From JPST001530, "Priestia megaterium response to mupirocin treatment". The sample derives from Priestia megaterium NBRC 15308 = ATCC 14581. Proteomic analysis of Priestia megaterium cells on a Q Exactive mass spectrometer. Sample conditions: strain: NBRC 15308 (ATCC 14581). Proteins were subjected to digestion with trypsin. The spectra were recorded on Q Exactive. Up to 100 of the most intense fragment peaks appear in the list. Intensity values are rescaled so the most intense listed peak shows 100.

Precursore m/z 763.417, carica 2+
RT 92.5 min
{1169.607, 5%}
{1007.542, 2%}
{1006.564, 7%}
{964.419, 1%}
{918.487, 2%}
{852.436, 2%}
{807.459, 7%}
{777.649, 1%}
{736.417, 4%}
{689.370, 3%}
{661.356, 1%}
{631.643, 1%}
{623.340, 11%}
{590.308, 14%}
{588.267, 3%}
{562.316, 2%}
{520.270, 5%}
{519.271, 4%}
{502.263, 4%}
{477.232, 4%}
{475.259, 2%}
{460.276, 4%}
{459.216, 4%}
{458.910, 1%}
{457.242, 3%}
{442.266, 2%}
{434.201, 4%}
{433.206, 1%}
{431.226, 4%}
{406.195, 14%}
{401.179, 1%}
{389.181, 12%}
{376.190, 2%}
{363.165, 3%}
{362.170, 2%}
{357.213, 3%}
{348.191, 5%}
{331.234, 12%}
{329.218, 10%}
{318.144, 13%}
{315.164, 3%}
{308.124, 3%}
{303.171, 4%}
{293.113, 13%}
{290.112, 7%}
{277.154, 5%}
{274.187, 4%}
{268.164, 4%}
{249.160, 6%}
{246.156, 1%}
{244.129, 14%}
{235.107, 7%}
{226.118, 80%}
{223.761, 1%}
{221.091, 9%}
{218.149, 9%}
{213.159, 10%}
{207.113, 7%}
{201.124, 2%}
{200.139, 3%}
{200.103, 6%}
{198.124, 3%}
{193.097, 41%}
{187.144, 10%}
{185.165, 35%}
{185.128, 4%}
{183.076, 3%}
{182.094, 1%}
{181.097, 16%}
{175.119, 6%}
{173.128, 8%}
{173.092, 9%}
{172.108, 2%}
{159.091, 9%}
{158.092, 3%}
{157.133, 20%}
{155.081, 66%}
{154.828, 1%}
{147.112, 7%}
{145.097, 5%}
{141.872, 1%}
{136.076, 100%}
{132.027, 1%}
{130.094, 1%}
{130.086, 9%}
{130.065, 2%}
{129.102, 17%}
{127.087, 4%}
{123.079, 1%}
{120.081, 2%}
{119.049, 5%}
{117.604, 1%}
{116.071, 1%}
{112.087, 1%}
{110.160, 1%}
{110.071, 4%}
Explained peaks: 129.102 y1-H2O, 130.086 y1-NH3, 136.076 immonium Y, 145.097 a2, 147.112 y1, 155.081 b2-H2O, 157.133 int(AI-CO), 172.108 int(AQ-CO), 173.092 b2, 185.128 int(AI), 200.103 int(AQ), 200.139 y2-H2O, 201.124 y2-NH3, 207.113 int(YA-CO), 218.149 y2, 226.118 b3-H2O, 235.107 int(YA), 244.129 b3, 249.160 int(IY-CO), 277.154 int(IY), 293.113 int(YE), 329.218 a4, 331.234 y3, 348.191 int(AIY), 357.213 b4, 363.165 int(YAQ), 406.195 int(IYE), 434.201 int(YAQA), 442.266 y4-H2O, 460.276 y4, 477.232 int(AIYE), 502.263 b5-H2O, 520.270 b5, 623.340 y5, 736.417 y6, 807.459 y7, 918.487 y8-NH3, 1006.564 y9, 1169.607 y10
Interpretation: ATAIYAQAIYELAK, probability 99%
Mods: none; Matched intensity: 63%; Cleavages seen: 11 of 13; Protein: Dipeptidase family protein (BG04_1831, A0A0B6A6T8); Residues: 454-467; Species: Priestia megaterium; Order taken from the database: A1-T2, A6-Q7